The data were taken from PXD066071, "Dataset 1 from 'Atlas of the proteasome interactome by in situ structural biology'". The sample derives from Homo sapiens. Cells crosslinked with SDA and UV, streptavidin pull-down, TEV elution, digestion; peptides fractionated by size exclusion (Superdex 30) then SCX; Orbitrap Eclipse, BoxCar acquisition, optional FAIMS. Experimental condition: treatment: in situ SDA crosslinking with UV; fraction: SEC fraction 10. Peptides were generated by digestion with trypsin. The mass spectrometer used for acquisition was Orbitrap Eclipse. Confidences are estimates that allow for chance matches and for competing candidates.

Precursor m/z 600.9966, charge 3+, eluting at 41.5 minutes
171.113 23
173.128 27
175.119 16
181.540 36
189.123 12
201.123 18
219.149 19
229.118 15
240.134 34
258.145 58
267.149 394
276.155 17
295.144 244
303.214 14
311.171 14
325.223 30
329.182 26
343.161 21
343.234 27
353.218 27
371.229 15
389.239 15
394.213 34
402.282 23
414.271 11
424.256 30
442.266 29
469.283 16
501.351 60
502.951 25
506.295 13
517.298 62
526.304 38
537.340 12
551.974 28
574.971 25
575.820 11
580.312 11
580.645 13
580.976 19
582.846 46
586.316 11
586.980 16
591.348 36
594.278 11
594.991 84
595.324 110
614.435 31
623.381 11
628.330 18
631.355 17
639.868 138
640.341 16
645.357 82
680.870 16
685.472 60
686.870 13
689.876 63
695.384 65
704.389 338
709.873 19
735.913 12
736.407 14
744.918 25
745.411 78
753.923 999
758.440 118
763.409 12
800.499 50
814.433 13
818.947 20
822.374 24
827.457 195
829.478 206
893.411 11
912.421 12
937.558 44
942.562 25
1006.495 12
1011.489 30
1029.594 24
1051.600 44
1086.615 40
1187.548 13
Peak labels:
303.214 y2 +RK
402.282 y3 +V
501.351 y4 +V
614.435 y5 +I
685.472 y6 +A
800.499 y7 +D
937.558 y8 +H
469.283 y8^2
1051.600 y9 +N
526.304 y9^2
582.846 y10^2 +L
639.868 y11^2 +N
704.389 y12^2 +E
753.923 y13^2 +V
502.951 y13^3
827.457 y14^2 +F
551.974 y14^3
295.144 b2 +FF
394.213 b3 +V
1187.548 b10
594.278 b10^2
517.298 y9-H2O^2
631.355 y11-NH3^2
695.384 y12-H2O^2
744.918 y13-H2O^2
745.411 y13-NH3^2
267.149 a2
594.991 prec-H2O^3
595.324 prec-NH3^3
201.123 int(VE-CO)
229.118 int(VE)
343.161 int(VEN)
Possible identities:
1. FFVENLNHDAIVVRK - secure
PTMs: none | Formula: C83H129N23O22 | Explained intensity: 70% | Cleavages seen: 13 of 14 | From protein: Proteasome activator complex subunit 4 (PSME4, Q14997) | Location: 1188-1202 | Protein's organism: Homo sapiens | Precursor neutral mass: 1799.968 Da | Order taken from the database: R14-K15